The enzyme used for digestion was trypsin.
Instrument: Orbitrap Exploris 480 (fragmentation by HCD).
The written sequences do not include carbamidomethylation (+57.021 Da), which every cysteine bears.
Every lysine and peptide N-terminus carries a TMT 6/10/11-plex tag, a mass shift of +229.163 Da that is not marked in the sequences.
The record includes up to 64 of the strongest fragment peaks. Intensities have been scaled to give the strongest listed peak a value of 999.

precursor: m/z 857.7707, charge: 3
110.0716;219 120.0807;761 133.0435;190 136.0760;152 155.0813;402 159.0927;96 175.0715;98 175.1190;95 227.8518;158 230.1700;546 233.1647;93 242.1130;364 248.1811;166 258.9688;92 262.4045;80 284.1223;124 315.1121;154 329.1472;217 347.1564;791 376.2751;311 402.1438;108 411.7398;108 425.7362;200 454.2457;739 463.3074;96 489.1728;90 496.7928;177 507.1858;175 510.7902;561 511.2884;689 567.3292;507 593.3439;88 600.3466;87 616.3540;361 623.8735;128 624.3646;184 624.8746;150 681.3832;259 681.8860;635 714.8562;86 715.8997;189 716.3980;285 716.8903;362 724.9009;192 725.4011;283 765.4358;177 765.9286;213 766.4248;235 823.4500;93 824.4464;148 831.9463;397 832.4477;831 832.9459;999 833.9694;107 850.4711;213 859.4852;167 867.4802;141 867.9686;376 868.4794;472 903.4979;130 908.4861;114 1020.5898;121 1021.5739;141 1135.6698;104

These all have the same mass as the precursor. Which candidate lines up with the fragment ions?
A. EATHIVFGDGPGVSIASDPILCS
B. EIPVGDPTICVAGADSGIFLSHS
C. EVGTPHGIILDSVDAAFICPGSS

The answer is C.

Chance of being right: 99%
Peak identities: immonium H (110.0716) | immonium F (120.0807) | immonium C(cam) (133.0435) | internal-PG (155.0813) | y2-H2O+ (175.0715) | intact tag (230.1700) | internal-PGS (242.1130) | internal-CPG (315.1121) | y4-H2O+ (329.1472) | y4+ (347.1564) | internal-CPGS (402.1438) | b6++ (425.7362) | b7++ (454.2457) | y5-H2O+ (489.1728) | y5+ (507.1858) | b8++ (510.7902) | b8++ isotope (511.2884) | b9++ (567.3292) | b4+ (616.3540) | b10++ (623.8735) | b11++ (681.3832) | b12-H2O++ (715.8997) | b12-H2O++ isotope (716.3980) | b12++ (724.9009) | b12++ isotope (725.4011) | b13-H2O++ (765.4358) | b14++ (831.9463) | b6-H2O+ (832.4477) | b6+ (850.4711) | b15++ (867.4802)